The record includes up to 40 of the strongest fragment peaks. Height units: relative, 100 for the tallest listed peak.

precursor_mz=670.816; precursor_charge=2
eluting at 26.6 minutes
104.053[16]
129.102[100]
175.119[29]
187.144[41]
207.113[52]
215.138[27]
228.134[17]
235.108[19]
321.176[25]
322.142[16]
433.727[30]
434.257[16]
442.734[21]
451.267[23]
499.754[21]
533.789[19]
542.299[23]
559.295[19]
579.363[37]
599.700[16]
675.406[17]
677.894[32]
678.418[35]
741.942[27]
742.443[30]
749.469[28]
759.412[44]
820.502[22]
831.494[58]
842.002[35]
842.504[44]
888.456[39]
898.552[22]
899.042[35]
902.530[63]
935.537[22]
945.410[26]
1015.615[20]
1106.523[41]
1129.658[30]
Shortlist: {"SFSMESLNAAQR": "firm"}
Modified residues: none; Elemental formula: C55H89N17O20S; Theoretical neutral mass: 1339.6190 Da; Explained intensity: 22%; Bond coverage: 6 of 11; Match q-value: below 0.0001; Species: Akkermansia muciniphila; Measured neutral mass: 1339.617 Da; Stretches of unproven order: S1-F2, S6-L7, N8-Q11
Matched peaks: 104.053 -> immonium M; 175.119 -> y1; 207.113 -> a2; 235.108 -> b2; 322.142 -> b3; 559.295 -> y5; 759.412 -> y7; 888.456 -> y8; 1106.523 -> y10
Looks chimeric with: GGDKGNNKLNLAGVQLLSSK (3+), giving 321.176 -> y3; 675.406 -> y6; 831.494 -> y8; 902.530 -> y9; 1015.615 -> y10; 1129.658 -> y11

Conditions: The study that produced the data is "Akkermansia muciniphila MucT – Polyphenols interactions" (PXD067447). Species: Akkermansia muciniphila ATCC BAA-835. Sample conditions: strain: MucT (ATCC BAA-835); material: cells; medium: basal medium; treatment: vehicle control; time: 12 h. Digestion enzyme: trypsin. MS2 spectra: HCD, acquired on Orbitrap Exploris 480.